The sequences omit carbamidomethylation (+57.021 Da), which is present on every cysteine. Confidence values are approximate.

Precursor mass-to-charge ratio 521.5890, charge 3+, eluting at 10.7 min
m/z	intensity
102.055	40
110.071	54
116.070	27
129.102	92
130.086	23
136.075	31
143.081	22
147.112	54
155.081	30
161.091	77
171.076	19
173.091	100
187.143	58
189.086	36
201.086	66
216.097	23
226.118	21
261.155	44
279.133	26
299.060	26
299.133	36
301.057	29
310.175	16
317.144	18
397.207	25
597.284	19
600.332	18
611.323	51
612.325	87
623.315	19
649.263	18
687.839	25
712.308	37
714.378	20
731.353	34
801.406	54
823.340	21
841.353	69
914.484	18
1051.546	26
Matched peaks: no ion series assigned
Best match: no confident match
Neutral mass: 1561.745 Da

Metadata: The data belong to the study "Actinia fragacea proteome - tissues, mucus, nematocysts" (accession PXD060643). The specimen is from Actinia fragacea. Experimental condition: extract: SDT buffer protein extract, trypsin digest. enzyme=trypsin. Acquired on Q Exactive HF with HCD.